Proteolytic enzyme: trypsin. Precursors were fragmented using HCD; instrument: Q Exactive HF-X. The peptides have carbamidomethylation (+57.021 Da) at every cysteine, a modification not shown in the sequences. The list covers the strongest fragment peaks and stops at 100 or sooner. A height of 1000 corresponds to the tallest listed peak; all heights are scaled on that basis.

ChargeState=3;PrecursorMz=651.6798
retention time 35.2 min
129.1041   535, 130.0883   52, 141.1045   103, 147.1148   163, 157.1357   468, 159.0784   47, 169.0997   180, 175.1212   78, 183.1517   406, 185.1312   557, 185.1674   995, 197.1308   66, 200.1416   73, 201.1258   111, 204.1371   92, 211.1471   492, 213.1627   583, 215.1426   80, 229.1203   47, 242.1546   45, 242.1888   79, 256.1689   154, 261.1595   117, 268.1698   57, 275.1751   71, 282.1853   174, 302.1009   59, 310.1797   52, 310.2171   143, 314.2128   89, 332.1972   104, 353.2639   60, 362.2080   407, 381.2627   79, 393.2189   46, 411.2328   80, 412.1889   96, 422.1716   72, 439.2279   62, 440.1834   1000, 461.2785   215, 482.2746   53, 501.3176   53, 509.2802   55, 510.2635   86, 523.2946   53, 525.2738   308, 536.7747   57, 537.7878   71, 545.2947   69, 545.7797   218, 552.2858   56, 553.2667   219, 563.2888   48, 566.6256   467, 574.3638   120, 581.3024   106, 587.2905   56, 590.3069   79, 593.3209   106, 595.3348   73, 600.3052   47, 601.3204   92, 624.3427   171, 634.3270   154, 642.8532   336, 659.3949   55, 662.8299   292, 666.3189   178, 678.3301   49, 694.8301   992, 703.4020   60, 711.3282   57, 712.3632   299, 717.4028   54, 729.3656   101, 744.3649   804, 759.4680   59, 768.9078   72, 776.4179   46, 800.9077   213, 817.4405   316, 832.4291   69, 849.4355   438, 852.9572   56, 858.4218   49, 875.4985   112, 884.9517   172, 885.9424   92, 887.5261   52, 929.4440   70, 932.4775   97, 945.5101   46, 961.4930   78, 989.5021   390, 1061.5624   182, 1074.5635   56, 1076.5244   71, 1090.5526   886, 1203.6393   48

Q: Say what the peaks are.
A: 147.1148 y1, 204.1371 y2, 261.1595 y3, 332.1972 y4, 678.3301 y7, 666.3189 y15(2+), 694.8301 y16(2+), 744.3649 y17(2+), 800.9077 y18(2+), 849.4355 y19(2+), 566.6256 y19(3+), 884.9517 y20(2+), 590.3069 y20(3+), 185.1312 b2, 256.1689 b3, 129.1041 y1-H2O, 130.0883 y1-NH3, 729.3656 y8-CH4SO, 662.8299 y16-CH4SO(2+), 712.3632 y17-CH4SO(2+), 768.9078 y18-CH4SO(2+), 817.4405 y19-CH4SO(2+), 852.9572 y20-CH4SO(2+), 157.1357 a2, 282.1853 int. IAP, 310.2171 int. PLV

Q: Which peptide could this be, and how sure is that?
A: AIAPLVGGGGGGRPDM(ox)AQAGGK, probability 99%